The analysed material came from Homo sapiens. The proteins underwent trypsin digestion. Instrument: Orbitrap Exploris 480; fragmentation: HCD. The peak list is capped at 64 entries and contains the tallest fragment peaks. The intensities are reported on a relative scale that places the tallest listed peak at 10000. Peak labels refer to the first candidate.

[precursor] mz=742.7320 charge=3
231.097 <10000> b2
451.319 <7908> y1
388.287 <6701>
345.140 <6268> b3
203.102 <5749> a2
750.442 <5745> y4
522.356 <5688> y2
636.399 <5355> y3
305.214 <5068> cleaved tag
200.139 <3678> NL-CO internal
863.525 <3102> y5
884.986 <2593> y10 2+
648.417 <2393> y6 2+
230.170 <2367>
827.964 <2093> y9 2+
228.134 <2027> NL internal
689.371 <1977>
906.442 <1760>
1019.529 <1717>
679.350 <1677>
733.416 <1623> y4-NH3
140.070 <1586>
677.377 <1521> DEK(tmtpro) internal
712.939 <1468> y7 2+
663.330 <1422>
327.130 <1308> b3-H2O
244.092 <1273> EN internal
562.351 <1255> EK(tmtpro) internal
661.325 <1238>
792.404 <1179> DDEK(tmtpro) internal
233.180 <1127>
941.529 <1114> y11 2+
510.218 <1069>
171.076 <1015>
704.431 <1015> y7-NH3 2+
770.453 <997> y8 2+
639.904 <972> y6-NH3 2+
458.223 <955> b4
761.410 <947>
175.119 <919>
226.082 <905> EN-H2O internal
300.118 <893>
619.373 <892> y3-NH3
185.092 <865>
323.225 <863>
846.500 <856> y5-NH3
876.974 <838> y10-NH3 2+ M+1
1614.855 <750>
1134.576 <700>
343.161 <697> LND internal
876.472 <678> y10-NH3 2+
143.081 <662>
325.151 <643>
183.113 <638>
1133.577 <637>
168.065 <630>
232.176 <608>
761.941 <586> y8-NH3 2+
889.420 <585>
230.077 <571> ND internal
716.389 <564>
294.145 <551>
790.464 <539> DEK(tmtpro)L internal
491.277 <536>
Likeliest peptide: TENLNDDEK(tmtpro)LNNAK(tmtpro), 0.99
Mods: a TMTpro tag on K9 and a TMTpro tag on K14
Chemical formula: C81[13C]14H158N22[15N]4O34
Calculated monoisotopic mass: 2225.1785 Da
Precursor error: -1.9 ppm
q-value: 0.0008
Protein's organism: Homo sapiens
Measured neutral mass: 2225.174 Da
Stretches of unproven order: T1-E2